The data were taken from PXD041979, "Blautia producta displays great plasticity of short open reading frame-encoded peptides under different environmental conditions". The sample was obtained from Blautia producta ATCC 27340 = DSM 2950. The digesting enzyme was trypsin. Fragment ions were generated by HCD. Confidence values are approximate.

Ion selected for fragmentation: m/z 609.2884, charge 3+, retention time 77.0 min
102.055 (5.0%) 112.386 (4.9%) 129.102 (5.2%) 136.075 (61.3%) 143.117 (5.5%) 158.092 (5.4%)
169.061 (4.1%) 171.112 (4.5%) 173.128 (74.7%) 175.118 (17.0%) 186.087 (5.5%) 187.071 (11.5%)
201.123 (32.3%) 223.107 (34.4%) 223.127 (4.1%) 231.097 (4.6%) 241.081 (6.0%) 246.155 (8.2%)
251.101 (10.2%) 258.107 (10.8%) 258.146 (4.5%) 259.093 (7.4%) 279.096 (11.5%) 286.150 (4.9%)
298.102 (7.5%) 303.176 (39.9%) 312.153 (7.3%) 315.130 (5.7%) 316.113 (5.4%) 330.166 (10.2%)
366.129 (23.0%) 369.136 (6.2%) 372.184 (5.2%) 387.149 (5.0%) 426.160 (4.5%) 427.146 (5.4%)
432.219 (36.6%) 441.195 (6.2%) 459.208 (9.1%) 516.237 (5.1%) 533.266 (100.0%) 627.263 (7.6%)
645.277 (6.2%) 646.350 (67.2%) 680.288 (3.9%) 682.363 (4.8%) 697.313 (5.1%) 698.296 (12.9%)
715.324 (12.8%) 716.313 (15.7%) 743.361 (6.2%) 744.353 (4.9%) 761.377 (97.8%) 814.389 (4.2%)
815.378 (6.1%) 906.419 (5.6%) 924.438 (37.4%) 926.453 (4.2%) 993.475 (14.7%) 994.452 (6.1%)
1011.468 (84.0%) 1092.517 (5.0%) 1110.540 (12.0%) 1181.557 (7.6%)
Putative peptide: SLEEGQAVSYDLTEGAR selected as M+1
Probability: 0.65
Other candidates: SLEEGQ[Deamidated]AVSYDLTEGAR (confidence 0.25)
Either deamidation, or the instrument picked a heavier isotope.
Source protein: Cold-shock protein (GXM18_07700, A0ABX6J5K1)
Location: 40-56
Taxon: Blautia producta
Fragment annotation, taking the likeliest candidate: 102.055 = E immonium, 136.075 = Y immonium, 143.117 = internal-AV-CO, 158.092 = y1-NH3, 169.061 = internal-EG-H2O, 171.112 = internal-AV, 173.128 = a2, 175.118 = y1, 186.087 = internal-GQ, 187.071 = internal-EG, 201.123 = b2, 223.107 = internal-SY-CO, 231.097 = internal-TE, 241.081 = internal-EE-H2O, 246.155 = y2, 251.101 = internal-SY, 258.107 = internal-EGA, 258.146 = internal-AVS, 259.093 = internal-EE, 279.096 = internal-YD, 286.150 = y3-NH3, 298.102 = internal-EEG-H2O, 303.176 = y3, 312.153 = b3-H2O, 315.130 = internal-EGQ, 316.113 = internal-EEG, 330.166 = b3, 366.129 = internal-SYD, 372.184 = y7-H2O++, 432.219 = y4, 441.195 = b4-H2O, 459.208 = b4, 533.266 = y5, 627.263 = b6-NH3, 646.350 = y6, 697.313 = b7-H2O, 698.296 = b7-NH3, 715.324 = b7, 743.361 = y7-H2O, 744.353 = y7-NH3, 761.377 = y7, 814.389 = b8, 924.438 = y8, 994.452 = y9-NH3, 1011.468 = y9, 1110.540 = y10